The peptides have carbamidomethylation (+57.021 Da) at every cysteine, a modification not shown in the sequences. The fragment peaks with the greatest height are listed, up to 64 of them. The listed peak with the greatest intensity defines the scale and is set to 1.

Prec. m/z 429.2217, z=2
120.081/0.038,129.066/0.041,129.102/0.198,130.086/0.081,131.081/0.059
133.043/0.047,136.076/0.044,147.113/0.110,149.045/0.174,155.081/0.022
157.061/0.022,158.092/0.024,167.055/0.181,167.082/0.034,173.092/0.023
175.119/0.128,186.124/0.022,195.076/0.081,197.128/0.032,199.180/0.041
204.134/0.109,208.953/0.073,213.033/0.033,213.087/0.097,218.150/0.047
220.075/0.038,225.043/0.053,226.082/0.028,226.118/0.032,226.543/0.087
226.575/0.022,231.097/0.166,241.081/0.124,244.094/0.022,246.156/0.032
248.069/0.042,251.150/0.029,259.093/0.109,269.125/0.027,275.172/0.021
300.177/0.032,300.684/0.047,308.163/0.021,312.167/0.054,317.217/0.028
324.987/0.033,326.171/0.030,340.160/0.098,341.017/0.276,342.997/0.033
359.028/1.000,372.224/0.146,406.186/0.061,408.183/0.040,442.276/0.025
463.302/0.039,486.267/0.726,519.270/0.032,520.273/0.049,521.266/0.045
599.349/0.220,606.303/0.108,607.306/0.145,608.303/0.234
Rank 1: EEIGGPGAK
How sure: secure, 99%
Modifications: none; Chemical formula: C36H60N10O14; Calculated monoisotopic mass: 856.4290 Da; Precursor mass error: -0.2 ppm; Matched intensity: 33%; Backbone bonds with an ion: 6 of 8; Peptide ends: one end was not made by the enzyme
Interpreted peaks:
129.102 y_1-H2O
130.086 y_1-NH3
147.113 y_1
218.150 y_2
226.118 internal PGA
231.097 a_2
241.081 b_2-H2O
259.093 b_2
269.125 internal GGPG
275.172 y_3
300.177 y_7^2
372.224 y_4
486.267 y_6
599.349 y_7

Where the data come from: The sample derives from Fervidobacterium changbaicum. Sample conditions: strain: CBS-1; genome: CP026721. Proteins were digested with trypsin. The measurements were made on Orbitrap Exploris 480.